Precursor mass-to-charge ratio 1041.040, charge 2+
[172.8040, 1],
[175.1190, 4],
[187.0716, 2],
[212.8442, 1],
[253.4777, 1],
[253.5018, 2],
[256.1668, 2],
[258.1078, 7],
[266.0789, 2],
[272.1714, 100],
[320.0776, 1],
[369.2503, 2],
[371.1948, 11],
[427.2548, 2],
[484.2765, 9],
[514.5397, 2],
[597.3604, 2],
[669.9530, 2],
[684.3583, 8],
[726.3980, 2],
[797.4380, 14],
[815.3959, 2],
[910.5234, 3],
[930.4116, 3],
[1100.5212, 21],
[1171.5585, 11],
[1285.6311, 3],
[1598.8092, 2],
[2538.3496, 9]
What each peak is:
ion	m/z
y1 +R	175.1190
y2 +P	272.1714
y7	815.3959
y8 +D	930.4116
y10 +GL	1100.5212
y11 +A	1171.5585
b2 +DA	187.0716
b3 +A	258.1078
b4 +L	371.1948
b5 +L	484.2765
b6 +L	597.3604
b7 +E	726.3980
b8 +A	797.4380
b9 +I	910.5234
internal-AAL	256.1668
internal-AALL	369.2503
internal-LLEA	427.2548
Proposed peptide: DAALLLEAIAGLDEEGLDPR [99%]
Mods: none; Share of listed intensity explained: 85%; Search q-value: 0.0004; Species: Nematostella vectensis; Order not fixed by the main ion series: D1-A2, G11-L12, E14-D18

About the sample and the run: The sample was obtained from Nematostella vectensis. Proteins were subjected to digestion with trypsin. Spectrometer: Q Exactive. Multiply charged fragments may be listed at their singly charged m/z, since the data were charge-deconvoluted.